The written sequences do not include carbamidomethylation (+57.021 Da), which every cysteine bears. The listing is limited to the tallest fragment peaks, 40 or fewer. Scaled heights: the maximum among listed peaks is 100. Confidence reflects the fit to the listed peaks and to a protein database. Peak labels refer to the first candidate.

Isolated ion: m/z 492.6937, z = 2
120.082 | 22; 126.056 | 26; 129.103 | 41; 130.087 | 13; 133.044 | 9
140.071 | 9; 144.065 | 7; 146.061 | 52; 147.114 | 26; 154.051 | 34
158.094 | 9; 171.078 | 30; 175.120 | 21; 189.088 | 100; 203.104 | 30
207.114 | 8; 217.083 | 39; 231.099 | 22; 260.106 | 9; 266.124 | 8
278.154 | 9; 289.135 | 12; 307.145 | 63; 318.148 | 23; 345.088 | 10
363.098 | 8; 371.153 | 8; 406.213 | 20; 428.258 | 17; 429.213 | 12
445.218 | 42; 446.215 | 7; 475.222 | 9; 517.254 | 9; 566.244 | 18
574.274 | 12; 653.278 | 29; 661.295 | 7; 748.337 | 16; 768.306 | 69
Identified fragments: 147.11 = y1 +K, 307.15 = y2 +C, 406.21 = y3 +V, 566.24 = y4 +C, 653.28 = y5 +S, 768.31 = y6 +D, 217.08 = b2 +SE, 129.10 = y1-H2O, 130.09 = y1-NH3, 289.14 = y2-H2O, 189.09 = a2, 260.11 = int(CV), 345.09 = int(DSC-H2O), 363.10 = int(DSC), 133.04 = immonium C(cam)
Rank 1: SEDSCVCK
ID confidence: high, 99%
Modified residues: only the fixed ones; Elemental formula: C36H61N11O17S2; Calculated mass: 983.3688 Da; Matched intensity: 51%; Backbone bonds with an ion: 6 of 7; Neutral mass: 983.373 Da; Residues the ladder does not order: S1-E2

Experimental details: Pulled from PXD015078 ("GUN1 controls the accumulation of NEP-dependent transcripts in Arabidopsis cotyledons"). Material from Arabidopsis thaliana was analysed. Sample details: strain: Col-0; genotype: wild type; material: seedlings (cotyledons); treatment: lincomycin; time: 6 days after sowing; extract: soluble protein fraction. Cleaved with trypsin. Mass spectrometer: Q Exactive.